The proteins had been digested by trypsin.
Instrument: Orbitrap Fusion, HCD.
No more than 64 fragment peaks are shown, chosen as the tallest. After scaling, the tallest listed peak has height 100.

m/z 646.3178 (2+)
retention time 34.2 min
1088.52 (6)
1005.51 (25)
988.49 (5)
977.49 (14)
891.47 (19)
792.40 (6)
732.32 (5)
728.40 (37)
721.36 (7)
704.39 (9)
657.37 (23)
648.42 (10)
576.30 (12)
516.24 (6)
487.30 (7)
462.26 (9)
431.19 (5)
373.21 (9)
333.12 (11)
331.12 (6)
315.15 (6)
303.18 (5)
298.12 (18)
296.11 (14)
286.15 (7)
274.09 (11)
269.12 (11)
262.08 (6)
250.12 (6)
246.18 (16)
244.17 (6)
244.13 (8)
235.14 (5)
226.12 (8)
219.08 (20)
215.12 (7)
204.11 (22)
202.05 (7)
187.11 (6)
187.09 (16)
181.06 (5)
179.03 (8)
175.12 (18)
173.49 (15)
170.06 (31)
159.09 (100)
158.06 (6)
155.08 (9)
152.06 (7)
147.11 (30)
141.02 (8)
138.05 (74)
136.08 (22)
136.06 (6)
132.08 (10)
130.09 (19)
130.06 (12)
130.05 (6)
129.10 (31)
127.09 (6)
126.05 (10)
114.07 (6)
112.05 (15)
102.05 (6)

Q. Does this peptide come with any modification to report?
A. No reportable modification.

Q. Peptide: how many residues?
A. It has 11 residues.

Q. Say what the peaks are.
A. 159.09 (imm. W) | 129.10 (y1-18) | 147.11 (y1) | 130.09 (y1-17) | 298.12 (b2-17) | 246.18 (y2) | 977.49 (y9) | 576.30 (y5) | 462.26 (y4) | 704.39 (y6) | 1088.52 (y10-17) | 315.15 (b2) | 102.05 (imm. E) | 331.12 (int(NSE))

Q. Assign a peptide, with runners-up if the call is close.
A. WQSADKNSEVK 99%

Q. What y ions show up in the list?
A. y1, y2, y4, y5, y6 and y9.

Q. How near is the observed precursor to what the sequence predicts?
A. Compared with the calculated m/z (646.3175), the error amounts to +0.5 ppm.

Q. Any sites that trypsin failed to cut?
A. Yes: after K6 (1 in all).

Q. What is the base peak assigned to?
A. m/z: 159.09 | Ion: imm. W | Description: the immonium ion of tryptophan